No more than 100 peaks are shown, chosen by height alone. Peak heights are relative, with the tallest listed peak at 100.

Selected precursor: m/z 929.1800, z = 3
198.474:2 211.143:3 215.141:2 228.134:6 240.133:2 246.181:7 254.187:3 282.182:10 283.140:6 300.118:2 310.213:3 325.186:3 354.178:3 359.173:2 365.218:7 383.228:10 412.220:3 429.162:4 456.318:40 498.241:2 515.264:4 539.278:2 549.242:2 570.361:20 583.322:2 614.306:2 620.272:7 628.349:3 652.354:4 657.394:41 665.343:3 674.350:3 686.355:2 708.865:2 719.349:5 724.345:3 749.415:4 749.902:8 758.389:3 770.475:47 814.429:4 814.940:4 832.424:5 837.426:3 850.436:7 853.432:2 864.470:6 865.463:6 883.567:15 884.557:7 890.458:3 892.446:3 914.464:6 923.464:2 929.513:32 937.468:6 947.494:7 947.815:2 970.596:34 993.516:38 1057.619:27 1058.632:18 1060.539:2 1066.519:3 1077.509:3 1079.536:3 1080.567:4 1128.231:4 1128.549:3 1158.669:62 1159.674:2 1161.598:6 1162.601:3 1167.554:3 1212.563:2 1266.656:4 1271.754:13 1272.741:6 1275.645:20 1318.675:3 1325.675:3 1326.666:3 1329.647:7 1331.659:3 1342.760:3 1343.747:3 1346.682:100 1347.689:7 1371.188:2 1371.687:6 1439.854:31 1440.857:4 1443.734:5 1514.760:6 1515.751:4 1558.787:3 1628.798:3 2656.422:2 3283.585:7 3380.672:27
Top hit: GVLNMLVHEPANAPAITSSLISNPLVK (99%)
Modified residues: none | Molecular formula: C124H209N33O37S | Calculated mass: 2784.5208 Da | Protein's organism: Sordaria macrospora | Neutral mass: 2784.518 Da | Residues the ladder does not order: G1-M5, V7-H8, P10-A11, P24-L25, V26-K27
Peak identities: 246.18 is y2, 456.32 is y4, 570.36 is y5, 657.39 is y6, 770.48 is y7, 883.57 is y8, 970.60 is y9, 1057.62 is y10, 1158.67 is y11, 1271.75 is y12, 1439.85 is y14, 515.26 is b5, 628.35 is b6, 864.47 is b8, 993.52 is b9, 1161.60 is b11, 1275.65 is b12, 1346.68 is b13, 1443.73 is b14, 1514.76 is b15, 814.43 is b16 2+, 498.24 is b5-NH3, 1329.65 is b13-NH3, 665.34 is b13-NH3 2+, 211.14 is int. PL, 228.13 is int. LN, 240.13 is int. APA, 282.18 is int. PAI, 283.14 is int. PAN, 310.21 is int. PLV, 325.19 is int. NPL, 354.18 is int. PANA, 359.17 is int. LNM, 383.23 is int. PAIT, 412.22 is int. ISNP, 1159.67 is y11 iso1, 1162.60 is b11 iso1, 1347.69 is b13 iso1, 1440.86 is y14 iso1, 1515.75 is b15 iso1

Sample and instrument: Sample origin: Sordaria macrospora. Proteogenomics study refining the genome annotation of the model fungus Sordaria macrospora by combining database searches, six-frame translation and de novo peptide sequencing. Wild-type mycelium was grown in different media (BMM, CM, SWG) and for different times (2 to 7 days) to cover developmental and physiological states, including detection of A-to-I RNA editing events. The sample: strain: R19027 (wild type); genotype: wild type; genome: PRJNA391581; material: mycelium; time: 7 days; medium: BMM liquid medium; method: trypsin digestion, pH 8. Proteins were proteolysed with trypsin.